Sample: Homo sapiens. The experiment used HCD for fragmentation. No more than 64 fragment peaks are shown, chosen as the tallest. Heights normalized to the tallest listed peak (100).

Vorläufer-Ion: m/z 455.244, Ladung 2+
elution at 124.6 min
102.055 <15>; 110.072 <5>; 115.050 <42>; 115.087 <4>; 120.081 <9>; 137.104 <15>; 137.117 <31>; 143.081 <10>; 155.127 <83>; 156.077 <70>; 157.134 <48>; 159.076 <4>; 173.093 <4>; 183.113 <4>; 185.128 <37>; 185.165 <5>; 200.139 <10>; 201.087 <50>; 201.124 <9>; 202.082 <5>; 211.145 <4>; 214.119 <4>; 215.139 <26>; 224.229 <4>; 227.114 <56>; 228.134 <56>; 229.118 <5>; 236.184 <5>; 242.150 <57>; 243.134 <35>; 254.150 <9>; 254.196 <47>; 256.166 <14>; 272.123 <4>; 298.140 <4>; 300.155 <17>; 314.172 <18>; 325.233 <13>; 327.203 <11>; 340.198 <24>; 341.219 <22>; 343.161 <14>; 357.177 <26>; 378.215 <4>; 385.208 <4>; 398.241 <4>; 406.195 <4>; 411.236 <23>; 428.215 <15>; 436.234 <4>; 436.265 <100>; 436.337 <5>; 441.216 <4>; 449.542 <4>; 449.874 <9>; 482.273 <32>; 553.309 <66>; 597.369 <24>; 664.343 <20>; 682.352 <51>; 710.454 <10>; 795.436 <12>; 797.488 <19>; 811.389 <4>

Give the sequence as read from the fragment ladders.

Charge 2+ and m/z 455.244 put the neutral mass of the precursor at 908.473 Da.

y ions read from the C-terminal end; the starting point is water plus a proton (19.018):
y1 156.077: +137.059 = H
y2 227.114: +71.037 = A
y3 340.198: +113.084 = L/I
y4 411.236: +71.038 = A
y5 482.273: +71.037 = A
y6 553.309: +71.036 = A
y7 682.352: +129.043 = E
y8 795.436: +113.084 = L/I
From the last y ion up to MH+: 114.04 = perhaps N, or G + G

b ions read from the N-terminal end; the starting point is a proton (1.007):
b? 115.050: +114.043 = perhaps N, or G + G
b? 228.134: +113.084 = L/I
b? 357.177: +129.043 = E
b? 428.215: +71.038 = A

Together the steps give <gap 114.043>LEAAALAH, with each open stretch written as its mass. Read L as L or I.

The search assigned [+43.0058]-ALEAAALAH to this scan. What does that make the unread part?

114.043: [+43.0058]-A, 114.043 by calculation
Total: 908.472 Da calculated, 908.473 Da from the precursor.

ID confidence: confident, 99%
Fragment assignments:
mz,ion
156.077,y1
553.309,y6
228.134,b2
227.114,y2
682.352,y7
115.050,b1
482.273,y5
357.177,b3
340.198,y3
411.236,y4
664.343,y7-18
314.172,int. LEA
428.215,b4
102.055,imm. E
343.161,int. EAAA
256.166,int. AAL
795.436,y8
327.203,int. AAAL
200.139,a2
110.072,imm. H
385.208,int. LEAA
214.119,int. AAA
272.123,int. EAA